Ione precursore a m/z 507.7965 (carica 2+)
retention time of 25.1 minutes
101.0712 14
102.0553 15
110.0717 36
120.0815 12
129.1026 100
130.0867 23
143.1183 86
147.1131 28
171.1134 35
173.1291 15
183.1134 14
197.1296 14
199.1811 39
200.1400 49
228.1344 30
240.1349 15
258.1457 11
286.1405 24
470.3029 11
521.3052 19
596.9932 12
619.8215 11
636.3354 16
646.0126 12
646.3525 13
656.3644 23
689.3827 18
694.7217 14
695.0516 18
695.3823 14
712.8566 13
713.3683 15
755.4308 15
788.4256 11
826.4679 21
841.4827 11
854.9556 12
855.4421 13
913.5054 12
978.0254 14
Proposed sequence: no peptide assigned

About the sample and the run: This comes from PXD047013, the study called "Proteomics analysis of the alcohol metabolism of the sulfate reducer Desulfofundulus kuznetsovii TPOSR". The biological material was derived from Desulfofundulus sp. TPOSR. Experimental condition: strain: TPOSR (DSM 110707); genome: GCF_011393055.1; material: cells; treatment: lactate (20 mM) as electron donor; time: mid-exponential phase. Digestion: trypsin. Mass spectrometer: Orbitrap Exploris 480. Fragmentation method: HCD.